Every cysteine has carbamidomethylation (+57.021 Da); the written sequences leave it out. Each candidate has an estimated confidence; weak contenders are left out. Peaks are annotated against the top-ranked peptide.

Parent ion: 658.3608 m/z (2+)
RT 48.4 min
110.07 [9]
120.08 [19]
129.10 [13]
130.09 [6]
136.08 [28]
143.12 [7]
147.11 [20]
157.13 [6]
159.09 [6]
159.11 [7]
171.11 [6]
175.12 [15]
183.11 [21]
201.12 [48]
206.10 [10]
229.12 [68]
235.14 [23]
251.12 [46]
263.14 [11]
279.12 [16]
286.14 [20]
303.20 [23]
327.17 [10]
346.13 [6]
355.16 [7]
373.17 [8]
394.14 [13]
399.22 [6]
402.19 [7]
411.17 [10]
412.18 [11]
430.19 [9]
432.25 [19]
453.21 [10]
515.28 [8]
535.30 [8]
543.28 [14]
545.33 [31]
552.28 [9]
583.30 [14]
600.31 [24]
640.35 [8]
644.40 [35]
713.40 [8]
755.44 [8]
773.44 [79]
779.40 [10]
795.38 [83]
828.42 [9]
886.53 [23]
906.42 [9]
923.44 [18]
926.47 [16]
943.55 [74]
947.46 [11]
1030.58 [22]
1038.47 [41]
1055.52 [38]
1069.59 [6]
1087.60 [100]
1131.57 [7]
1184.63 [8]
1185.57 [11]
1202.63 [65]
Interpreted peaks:
147.11,y1 +K
303.20,y3 +GV
432.25,y4 +E
545.33,y5 +L
644.40,y6 +V
773.44,y7 +E
886.53,y8 +L
943.55,y9 +G
1030.58,y10 +S
1087.60,y11 +G
1202.63,y12 +D
229.12,b2 +LD
286.14,b3 +G
373.17,b4 +S
430.19,b5 +G
543.28,b6 +L
129.10,y1-H2O
130.09,y1-NH3
755.44,y7-H2O
1069.59,y11-H2O
535.30,y11-H2O++
1184.63,y12-H2O
355.16,b4-H2O
412.18,b5-H2O
201.12,a2
143.12,internal GL-CO
171.11,internal GL
399.22,internal GLEV
Call: LDGSGLEVLEGVK
How sure: 0.99
PTMs: none
Calculated mass: 1314.7031 Da
Cleavages seen: 11 of 12
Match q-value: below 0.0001
Neutral mass: 1314.707 Da
Residues whose order the peaks leave open: G11-V12
Probable second peptide in the scan: YVEFNLVYDR/2 at m/z 659.33, with y1 175.12, b2 263.14, y3 453.21, y4 552.28, y6 779.40, y7 926.47, y8 1055.52

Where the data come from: Taxonomy: Scophthalmus maximus. Conditions of this sample: material: liver lipid droplets; time: 48 hours post-injection; treatment: PBS injection (control). Cleavage enzyme: trypsin. The instrument was Q Exactive HF, and the fragmentation method was HCD.